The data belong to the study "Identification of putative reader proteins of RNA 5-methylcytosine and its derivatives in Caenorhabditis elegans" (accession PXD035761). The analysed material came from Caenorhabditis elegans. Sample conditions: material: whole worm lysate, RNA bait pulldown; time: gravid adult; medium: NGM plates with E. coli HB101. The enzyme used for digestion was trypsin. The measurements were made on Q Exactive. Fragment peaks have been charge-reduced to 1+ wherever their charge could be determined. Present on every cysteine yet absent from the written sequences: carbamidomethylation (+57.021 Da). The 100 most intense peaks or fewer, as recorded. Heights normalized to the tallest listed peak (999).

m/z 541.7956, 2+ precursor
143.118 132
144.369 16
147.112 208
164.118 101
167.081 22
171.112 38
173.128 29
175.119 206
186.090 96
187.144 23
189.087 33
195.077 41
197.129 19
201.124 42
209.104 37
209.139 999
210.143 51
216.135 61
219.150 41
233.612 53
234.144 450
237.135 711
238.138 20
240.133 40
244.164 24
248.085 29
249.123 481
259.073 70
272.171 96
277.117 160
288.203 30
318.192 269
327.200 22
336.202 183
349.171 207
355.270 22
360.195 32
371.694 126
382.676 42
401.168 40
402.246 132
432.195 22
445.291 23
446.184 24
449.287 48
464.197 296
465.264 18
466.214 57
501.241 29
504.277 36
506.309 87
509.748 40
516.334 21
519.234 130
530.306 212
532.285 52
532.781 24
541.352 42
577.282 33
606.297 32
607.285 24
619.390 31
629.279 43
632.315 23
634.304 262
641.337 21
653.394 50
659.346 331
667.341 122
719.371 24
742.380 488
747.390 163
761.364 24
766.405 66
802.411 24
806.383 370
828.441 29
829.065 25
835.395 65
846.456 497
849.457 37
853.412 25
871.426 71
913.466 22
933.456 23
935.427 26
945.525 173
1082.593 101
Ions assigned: y1 +K at 147.11, y2 +S at 234.14, y3 +D at 349.17, y4 +N[+0.9840] at 464.20, y5 +I at 577.28, y6 +G at 634.30, y7 +L at 747.39, y8 +V at 846.46, y9 +V at 945.53, b2 +HV at 237.14, b3 +V at 336.20, b4 +L at 449.29, b5 +G at 506.31, b6 +I at 619.39, y2-18 at 216.14, y4-18 at 446.18, y8-18 at 828.44, b3-18 at 318.19, a2 at 209.14, internal-LG-28 at 143.12, internal-LG at 171.11, internal-GIN[+0.9840]D at 401.17, a2 M+1 at 210.14, b2 M+1 at 238.14
Plausible peptides:
#1 HVVLGIN[+0.9840]DSK	0.99
Molecular formula: C47H79N13O16; Precursor error: -0.1 ppm; Intensity explained: 51%; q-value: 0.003; Source protein: Nucleolar protein 56 (nol-56, Q21276); Residues: 92-101; Organism: Caenorhabditis elegans; Measured neutral mass: 1081.577 Da